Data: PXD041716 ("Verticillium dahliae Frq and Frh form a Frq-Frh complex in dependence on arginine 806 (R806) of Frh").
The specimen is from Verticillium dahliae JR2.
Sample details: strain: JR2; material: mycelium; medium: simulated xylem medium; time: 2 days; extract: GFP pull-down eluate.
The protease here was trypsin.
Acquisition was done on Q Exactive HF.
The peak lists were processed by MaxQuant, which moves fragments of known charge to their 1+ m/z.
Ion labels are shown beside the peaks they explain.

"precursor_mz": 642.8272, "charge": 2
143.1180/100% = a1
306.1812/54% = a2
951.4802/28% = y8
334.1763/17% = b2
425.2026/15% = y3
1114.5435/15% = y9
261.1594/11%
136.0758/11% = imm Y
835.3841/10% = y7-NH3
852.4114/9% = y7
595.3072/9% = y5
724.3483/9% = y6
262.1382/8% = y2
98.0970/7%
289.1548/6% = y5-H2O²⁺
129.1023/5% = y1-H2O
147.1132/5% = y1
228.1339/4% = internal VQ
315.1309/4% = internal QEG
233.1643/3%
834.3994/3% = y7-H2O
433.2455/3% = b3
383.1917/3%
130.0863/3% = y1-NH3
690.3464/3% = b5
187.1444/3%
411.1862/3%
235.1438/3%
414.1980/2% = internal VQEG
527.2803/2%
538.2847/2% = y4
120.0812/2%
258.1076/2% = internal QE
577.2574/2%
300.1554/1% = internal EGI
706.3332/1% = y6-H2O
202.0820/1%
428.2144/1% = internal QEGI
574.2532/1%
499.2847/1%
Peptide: (cam)-IYVQEGIYDK (0.85); alternatively anything else (0.15)
Calculated mass: 1283.6398 Da
Matched intensity: 89%
Bonds covered: 9 of 9
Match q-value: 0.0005
Organism: Verticillium dahliae
Precursor neutral mass: 1283.640 Da
Residues the ladder does not order: none